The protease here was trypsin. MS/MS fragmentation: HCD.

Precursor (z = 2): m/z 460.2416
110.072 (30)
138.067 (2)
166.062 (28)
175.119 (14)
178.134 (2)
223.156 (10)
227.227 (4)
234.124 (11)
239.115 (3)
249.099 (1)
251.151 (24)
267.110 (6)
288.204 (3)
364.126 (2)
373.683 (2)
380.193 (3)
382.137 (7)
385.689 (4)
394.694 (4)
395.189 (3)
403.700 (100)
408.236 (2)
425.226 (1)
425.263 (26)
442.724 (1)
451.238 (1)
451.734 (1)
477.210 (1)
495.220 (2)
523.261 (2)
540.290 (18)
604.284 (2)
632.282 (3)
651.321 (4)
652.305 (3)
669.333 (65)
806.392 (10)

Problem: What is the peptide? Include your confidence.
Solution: EHLDHLR
Posterior probability: 0.99

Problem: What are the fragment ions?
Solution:
  110.07 H immonium
  175.12 y(1)
  239.12 a(2)
  249.10 b(2)-H2O
  267.11 b(2)
  288.20 y(2)
  380.19 b(3)
  408.24 y(3)-NH3
  425.26 y(3)
  451.24 precursor-H2O(2+)
  477.21 b(4)-H2O
  495.22 b(4)
  523.26 y(4)-NH3
  540.29 y(4)
  604.28 a(5)
  632.28 b(5)

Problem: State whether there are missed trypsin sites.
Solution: Missed cleavages: none.

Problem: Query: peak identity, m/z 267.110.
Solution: The identity of the m/z 267.110 peak is b(2): the first 2 residues (EH), charge 1+.

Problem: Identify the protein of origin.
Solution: Trans-3-hydroxy-L-proline dehydratase isoform X1 (l3hypdh, A0AC58JTU4), residues 50 to 56.

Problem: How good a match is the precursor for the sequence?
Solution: Calculation gives m/z 460.2409, hence an error of +1.6 ppm.